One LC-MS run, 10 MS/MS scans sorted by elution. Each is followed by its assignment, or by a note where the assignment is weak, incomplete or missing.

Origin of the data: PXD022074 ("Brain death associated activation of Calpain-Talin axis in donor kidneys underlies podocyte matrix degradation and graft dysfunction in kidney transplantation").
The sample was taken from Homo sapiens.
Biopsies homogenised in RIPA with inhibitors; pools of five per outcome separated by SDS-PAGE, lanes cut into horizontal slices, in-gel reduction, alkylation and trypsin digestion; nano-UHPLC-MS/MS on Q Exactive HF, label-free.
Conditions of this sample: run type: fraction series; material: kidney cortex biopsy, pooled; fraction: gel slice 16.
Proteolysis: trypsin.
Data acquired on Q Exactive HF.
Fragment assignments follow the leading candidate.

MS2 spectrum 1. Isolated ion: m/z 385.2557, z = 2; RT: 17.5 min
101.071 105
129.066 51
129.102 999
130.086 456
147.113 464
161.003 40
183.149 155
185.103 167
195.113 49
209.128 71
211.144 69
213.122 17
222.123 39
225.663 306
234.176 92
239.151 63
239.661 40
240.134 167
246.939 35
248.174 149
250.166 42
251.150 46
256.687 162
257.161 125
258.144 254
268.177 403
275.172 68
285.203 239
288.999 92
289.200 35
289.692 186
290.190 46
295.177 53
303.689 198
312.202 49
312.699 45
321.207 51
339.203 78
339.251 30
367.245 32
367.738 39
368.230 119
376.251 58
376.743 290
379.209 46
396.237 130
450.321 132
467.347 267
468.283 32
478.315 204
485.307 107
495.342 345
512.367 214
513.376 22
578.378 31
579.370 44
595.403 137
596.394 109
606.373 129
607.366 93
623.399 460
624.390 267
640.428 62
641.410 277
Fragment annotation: -
Peptide: none found

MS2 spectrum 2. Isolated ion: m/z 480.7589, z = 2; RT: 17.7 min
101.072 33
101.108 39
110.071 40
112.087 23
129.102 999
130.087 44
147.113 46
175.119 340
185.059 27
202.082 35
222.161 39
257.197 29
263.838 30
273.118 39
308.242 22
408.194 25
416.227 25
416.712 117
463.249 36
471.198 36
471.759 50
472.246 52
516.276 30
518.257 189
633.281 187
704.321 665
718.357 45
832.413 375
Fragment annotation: y1-H2O 129.102 | y6 704.321 | y7 832.413 | y4 518.257 | y5 633.281 | y7^2 416.712 | p-NH3^2 472.246 | y1 147.113 | y1-NH3 130.087 | a1 101.108 | Imm-Q 101.072 | b2 257.197 | y7-NH3^2 408.194
Peptide: KKADNQEK
Match confidence: 0.99
Monoisotopic mass: 959.5036 Da
Matched intensity: 77%
Bonds covered: 5 of 7

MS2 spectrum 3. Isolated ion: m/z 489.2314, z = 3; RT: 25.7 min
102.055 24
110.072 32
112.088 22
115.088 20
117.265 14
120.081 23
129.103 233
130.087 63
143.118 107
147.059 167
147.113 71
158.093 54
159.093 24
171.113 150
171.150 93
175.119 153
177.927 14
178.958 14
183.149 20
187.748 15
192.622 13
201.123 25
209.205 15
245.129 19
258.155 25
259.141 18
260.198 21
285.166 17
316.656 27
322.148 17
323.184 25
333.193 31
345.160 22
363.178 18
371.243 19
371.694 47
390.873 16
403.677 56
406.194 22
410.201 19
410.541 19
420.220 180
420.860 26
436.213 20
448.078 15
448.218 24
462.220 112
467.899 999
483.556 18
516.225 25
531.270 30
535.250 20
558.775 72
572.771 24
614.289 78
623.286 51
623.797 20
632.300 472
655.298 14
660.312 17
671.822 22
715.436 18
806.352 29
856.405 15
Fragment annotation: p-CH4SO^3 467.899 | y1 175.119 | y1-NH3 158.093 | b5^2 371.694 | y4-CH4SO 531.270 | b7^2 516.225 | y2-CH4SO 258.155 | b8^2 572.771 | Imm-W 159.093 | Imm-E 102.055 | Imm-R-NH3 112.088 | b6^2 436.213 | y3-CH4SO 371.243 | b5-NH3^2 363.178 | p-NH3^3 483.556 | y2 322.148 | y5-CH4SO 660.312 | b2 285.166 | y9^2 655.298
Peptide: RQWRDEC(cam)LM(ox)R
Match confidence: 0.90
Monoisotopic mass: 1464.6714 Da
Matched intensity: 38%
Bonds covered: 7 of 9

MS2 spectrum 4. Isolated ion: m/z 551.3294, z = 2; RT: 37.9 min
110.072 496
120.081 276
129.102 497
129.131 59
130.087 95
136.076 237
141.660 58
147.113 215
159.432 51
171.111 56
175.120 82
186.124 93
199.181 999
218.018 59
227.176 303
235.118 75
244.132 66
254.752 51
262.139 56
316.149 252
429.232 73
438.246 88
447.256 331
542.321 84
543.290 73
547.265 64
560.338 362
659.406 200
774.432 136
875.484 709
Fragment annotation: a2 199.181 | y8 875.484 | y1-H2O 129.102 | y5 560.338 | y4 447.256 | b2 227.176 | internal-TDV 316.149 | y1 147.113 | y6 659.406 | y7 774.432 | y1-NH3 130.087 | internal-GK 186.124 | y8^2 438.246 | b5 542.321 | y8-H2O^2 429.232 | y2-H2O 244.132 | internal-IG 171.111 | y2 262.139
Peptide: LLTDVIGKDK
Match confidence: 0.99
Monoisotopic mass: 1100.6441 Da
Matched intensity: 74%
Bonds covered: 7 of 9

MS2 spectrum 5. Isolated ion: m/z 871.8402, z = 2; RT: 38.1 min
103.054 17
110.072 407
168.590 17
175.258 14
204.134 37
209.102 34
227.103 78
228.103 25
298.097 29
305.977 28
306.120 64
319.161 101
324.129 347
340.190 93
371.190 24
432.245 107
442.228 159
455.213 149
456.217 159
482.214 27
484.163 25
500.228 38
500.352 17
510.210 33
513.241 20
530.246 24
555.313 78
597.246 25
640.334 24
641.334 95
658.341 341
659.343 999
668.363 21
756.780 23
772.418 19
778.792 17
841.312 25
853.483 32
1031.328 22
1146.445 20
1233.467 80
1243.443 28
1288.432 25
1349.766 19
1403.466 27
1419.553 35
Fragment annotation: Imm-H 110.072 | b3 324.129 | y11 1233.467 | b3-H2O 306.120 | y4 500.228 | y12 1419.553 | b4 510.210 | b11 1243.443 | b12 1403.466 | y4-H2O 482.214 | internal-ADC(cam)H 484.163 | b5 597.246 | b7 841.312 | y10 1146.445 | y13^2 778.792
Peptide: DAHWSEDSEADC(cam)HAL
Match confidence: 0.99
Monoisotopic mass: 1741.6638 Da
Matched intensity: 30%
Bonds covered: 7 of 14

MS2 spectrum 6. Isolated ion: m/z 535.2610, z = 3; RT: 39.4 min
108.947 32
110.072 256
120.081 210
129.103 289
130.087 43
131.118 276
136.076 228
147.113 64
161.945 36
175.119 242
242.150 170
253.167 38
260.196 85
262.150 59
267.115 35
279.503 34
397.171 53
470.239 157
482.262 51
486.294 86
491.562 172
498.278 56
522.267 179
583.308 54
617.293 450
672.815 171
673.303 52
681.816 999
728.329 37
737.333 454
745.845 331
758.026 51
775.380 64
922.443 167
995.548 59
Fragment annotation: y10^2 681.816 | y11-NH3^2 737.333 | y9^2 617.293 | y11^2 745.845 | y1 175.119 | Imm-Y 136.076 | Imm-F 120.081 | y4 522.267 | y10-H2O^2 672.815 | b2 242.150 | y7-NH3 922.443 | y7^2 470.239 | y6-NH3 775.380 | y2 262.150 | y10-NH3^2 673.303
Peptide: LQEYMFNRPYSR
Match confidence: 0.99
Monoisotopic mass: 1602.7613 Da
Matched intensity: 69%
Bonds covered: 7 of 11

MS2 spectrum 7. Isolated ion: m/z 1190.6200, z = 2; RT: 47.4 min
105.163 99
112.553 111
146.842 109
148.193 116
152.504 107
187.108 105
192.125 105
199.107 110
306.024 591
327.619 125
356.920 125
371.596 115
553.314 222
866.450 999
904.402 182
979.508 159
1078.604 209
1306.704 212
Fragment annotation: y7 866.450 | y4 553.314 | y11 1306.704 | y9 1078.604 | b10 904.402 | y8 979.508 | internal-PT 199.107
Peptide: AGGMATTGKEAVLDVIPTDIHQR
Match confidence: 0.60

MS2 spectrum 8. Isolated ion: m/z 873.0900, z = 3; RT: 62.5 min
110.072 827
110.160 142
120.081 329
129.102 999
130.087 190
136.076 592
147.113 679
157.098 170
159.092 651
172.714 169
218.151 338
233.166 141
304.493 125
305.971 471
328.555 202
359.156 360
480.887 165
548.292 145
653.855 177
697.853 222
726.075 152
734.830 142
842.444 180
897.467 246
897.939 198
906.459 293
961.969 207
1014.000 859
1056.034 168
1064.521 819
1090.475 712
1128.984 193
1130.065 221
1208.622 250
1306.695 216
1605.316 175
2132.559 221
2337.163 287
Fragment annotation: a2 129.102 | y18^2 1014.000 | y19^2 1064.521 | y1 147.113 | b4 359.156 | y2 218.151 | Imm-F 120.081 | y16^2 906.459 | y16-H2O^2 897.467 | y20^2 1130.065 | y12 1306.695 | y17-NH3^2 961.969 | y16-NH3^2 897.939 | y1-NH3 130.087 | y15^2 842.444 | y12^2 653.855 | b2 157.098 | y19-NH3^2 1056.034
Peptide: VGSDMTSQQEFTSC(cam)LKETLSGLAK
Match confidence: 0.90
Monoisotopic mass: 2616.2411 Da
Matched intensity: 53%
Bonds covered: 9 of 23

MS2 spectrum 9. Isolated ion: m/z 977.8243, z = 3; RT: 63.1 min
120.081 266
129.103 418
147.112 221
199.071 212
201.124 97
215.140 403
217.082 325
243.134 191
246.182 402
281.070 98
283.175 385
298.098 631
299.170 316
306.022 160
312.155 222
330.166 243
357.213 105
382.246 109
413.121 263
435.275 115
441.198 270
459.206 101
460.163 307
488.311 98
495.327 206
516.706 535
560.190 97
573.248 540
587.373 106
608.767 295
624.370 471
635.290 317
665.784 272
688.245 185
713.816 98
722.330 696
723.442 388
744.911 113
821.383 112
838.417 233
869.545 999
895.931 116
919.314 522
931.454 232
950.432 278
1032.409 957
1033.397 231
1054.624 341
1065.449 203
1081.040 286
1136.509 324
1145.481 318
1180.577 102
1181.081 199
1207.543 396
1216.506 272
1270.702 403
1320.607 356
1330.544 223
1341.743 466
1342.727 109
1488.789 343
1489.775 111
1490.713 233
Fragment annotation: y8 869.545 | b8 1032.409 | b12^2 722.330 | b2 298.098 | b9^2 573.248 | b8^2 516.706 | b7 919.314 | internal-PGKVIE 624.370 | y13 1341.743 | y1-H2O 129.103 | y12 1270.702 | internal-IE-CO 215.140 | y2 246.182 | internal-PGK 283.175 | y14 1488.789 | y10 1054.624 | internal-SE 217.082 | b9 1145.481 | internal-LAN 299.170 | b7^2 460.163 | b10^2 608.767 | b10 1216.506 | b11^2 665.784 | Imm-F 120.081 | b3 413.121 | b11 1330.544 | y1 147.112 | internal-SE-H2O 199.071 | internal-PGKVI 495.327 | internal-IE 243.134 | b5 688.245 | y8^2 435.275 | y14^2 744.911 | internal-PGKV 382.246 | y5 587.373 | y3-H2O 357.213 | b12-NH3^2 713.816 | y4 488.311 | b4 560.190
Peptide: C(cam)HDFQC(cam)ALLANLFASEGQPGKVIEVK
Match confidence: 0.99
Monoisotopic mass: 2930.4419 Da
Matched intensity: 71%
Bonds covered: 18 of 25

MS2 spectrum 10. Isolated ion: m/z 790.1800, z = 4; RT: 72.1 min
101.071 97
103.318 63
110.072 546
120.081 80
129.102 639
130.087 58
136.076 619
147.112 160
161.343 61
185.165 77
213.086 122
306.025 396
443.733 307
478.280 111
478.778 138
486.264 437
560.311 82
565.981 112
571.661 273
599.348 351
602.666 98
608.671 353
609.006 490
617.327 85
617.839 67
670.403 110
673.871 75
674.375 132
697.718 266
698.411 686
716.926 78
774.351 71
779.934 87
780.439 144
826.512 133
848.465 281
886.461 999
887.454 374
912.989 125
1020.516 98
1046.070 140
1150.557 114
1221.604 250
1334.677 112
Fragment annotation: y8 886.461 | b6 698.411 | y1-H2O 129.102 | Imm-Y 136.076 | Imm-H 110.072 | b15^3 iso1 609.006 | b4 486.264 | b15^3 608.671 | b5 599.348 | y8^2 443.733 | b14^2 848.465 | y11 1221.604 | y1 147.112 | b13^2 iso1 780.439 | b18-H2O^2 1046.070 | b7 826.512 | y6 674.375 | internal-PD 213.086 | y10 1150.557 | b14^3 565.981 | y12 1334.677 | b8^2 478.280 | y18^2 1020.516 | Imm-Q 101.071 | b13^2 779.934 | b10^2 617.327 | b11^2 673.871 | y1-NH3 130.087
Peptide: RLTDLVKEYDLIVHQLATYPDVNNSIK
Match confidence: 0.99
Monoisotopic mass: 3156.6819 Da
Matched intensity: 77%
Bonds covered: 16 of 26